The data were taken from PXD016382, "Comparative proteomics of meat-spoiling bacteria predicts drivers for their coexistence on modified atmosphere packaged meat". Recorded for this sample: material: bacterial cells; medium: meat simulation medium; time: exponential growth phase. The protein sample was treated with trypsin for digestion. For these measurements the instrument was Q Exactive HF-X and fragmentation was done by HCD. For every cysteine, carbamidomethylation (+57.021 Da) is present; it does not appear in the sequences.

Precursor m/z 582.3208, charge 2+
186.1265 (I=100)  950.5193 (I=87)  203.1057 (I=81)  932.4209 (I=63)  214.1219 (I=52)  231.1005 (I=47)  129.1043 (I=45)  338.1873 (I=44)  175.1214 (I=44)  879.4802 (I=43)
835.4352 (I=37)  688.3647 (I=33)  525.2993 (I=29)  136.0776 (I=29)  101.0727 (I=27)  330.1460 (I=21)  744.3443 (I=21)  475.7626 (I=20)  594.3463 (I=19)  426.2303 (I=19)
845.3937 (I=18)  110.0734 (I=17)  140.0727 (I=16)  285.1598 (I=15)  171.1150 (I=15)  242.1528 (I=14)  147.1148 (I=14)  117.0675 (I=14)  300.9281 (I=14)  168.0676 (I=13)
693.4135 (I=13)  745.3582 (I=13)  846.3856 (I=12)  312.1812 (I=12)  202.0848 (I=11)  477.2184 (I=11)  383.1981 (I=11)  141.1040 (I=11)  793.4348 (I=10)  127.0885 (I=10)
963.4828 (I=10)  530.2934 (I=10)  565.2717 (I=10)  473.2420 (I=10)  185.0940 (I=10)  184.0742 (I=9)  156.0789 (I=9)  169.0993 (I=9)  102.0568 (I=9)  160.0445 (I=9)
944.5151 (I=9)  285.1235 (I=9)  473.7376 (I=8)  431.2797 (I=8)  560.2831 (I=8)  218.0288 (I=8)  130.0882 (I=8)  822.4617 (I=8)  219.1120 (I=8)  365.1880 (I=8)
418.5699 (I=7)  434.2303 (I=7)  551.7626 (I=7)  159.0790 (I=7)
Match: NVAGEVYGAKR
ID confidence: 99%
PTMs: none; Elemental formula: C50H82N16O16; Calculated mass: 1162.6095 Da; Intensity explained: 36%; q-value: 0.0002; Measured neutral mass: 1162.627 Da; Stretches of unproven order: G8-K10
Explained peaks: 175.1214 y1 | 431.2797 y4 | 594.3463 y5 | 693.4135 y6 | 822.4617 y7 | 879.4802 y8 | 950.5193 y9 | 475.7626 y9 2+ | 525.2993 y10 2+ | 214.1219 b2 | 285.1598 b3 | 186.1265 a2 | 102.0568 immonium E | 136.0776 immonium Y